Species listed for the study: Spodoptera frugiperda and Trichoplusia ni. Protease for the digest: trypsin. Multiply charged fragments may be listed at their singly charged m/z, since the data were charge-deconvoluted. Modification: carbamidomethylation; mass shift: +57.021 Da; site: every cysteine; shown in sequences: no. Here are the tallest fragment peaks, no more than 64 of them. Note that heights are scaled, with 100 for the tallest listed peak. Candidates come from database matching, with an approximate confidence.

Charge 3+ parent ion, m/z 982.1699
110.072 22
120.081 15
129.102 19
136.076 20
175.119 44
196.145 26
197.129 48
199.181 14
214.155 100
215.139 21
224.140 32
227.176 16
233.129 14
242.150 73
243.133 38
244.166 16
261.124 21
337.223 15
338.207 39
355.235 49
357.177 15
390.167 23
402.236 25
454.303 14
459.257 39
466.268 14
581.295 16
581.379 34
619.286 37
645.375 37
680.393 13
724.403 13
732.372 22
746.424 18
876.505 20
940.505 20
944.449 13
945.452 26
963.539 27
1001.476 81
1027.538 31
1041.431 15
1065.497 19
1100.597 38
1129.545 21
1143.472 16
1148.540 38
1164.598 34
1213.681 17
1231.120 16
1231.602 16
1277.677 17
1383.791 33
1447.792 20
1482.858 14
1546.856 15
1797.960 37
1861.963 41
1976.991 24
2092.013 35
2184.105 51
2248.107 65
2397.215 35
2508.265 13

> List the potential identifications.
{"QLLEGGVGVDDGEEVGLLHSGHTPIM(+15.99)IR": 0.99}

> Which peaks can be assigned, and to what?
110.072	H immonium
175.119	y1
199.181	internal LL-CO
214.155	a2
215.139	internal LE-CO
224.140	b2-H2O
227.176	internal LL
242.150	b2
243.133	internal LE
337.223	b3-H2O
338.207	b3-NH3
355.235	b3
357.177	internal LEGG
466.268	b4-H2O
581.295	b6-NH3
581.379	y5-CH4SO
645.375	y5
724.403	y13++
746.424	y6
876.505	y8-CH4SO
940.505	y8
963.539	y9-CH4SO
1027.538	y9
1100.597	y10-CH4SO
1164.598	y10
1213.681	y11-CH4SO
1231.120	y24++
1277.677	y11
1383.791	y13-CH4SO
1447.792	y13
1482.858	y14-CH4SO
1546.856	y14
1797.960	y17-CH4SO
1861.963	y17
1976.991	y18
2092.013	y19
2184.105	y21-CH4SO
2248.107	y21
2397.215	y24-CH4SO

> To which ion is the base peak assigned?
It is a2 at m/z 214.155: the first 2 residues (QL), charge 1+, minus CO.

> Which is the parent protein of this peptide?
SFRICE_003559 (SFRICE_003559, A0A2H1VRT1, Spodoptera frugiperda), residues 742 to 769 (shared; other genes: 1).

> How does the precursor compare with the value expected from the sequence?
The theoretical m/z is 982.1660, which gives an error of +4.0 ppm.